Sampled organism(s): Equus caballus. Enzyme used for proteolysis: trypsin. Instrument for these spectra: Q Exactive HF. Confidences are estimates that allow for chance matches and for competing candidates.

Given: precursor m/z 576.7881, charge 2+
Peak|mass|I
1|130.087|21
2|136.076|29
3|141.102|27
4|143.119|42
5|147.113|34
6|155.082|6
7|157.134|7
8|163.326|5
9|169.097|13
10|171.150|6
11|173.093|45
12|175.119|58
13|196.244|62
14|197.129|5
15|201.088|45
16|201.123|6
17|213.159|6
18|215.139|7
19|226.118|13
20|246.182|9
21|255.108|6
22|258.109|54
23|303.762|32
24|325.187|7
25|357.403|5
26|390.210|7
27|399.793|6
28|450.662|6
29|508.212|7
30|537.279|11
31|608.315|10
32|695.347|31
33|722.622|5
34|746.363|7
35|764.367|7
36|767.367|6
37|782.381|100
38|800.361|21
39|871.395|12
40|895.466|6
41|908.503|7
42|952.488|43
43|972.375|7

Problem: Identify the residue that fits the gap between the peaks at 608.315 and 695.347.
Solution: The residue mass of serine (S) is 87.032, which matches the gap of 87.032.

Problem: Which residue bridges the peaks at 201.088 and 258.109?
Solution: A residue mass of 57.021, that of glycine (G), matches the observed gap of 57.021.

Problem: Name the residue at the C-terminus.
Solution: Arginine, i.e. R.

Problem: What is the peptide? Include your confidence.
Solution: AEGISSAFSQR, near certain

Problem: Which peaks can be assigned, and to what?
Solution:
  173.093 a2
  175.119 y1
  201.088 b2
  201.123 internal IS
  258.109 b3
  390.210 y3
  537.279 y4
  608.315 y5
  695.347 y6
  764.367 y7-18
  782.381 y7
  895.466 y8
  952.488 y9

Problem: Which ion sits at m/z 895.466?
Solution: m/z 895.466 is due to y8, that is, the last 8 residues (ISSAFSQR), charge 1+.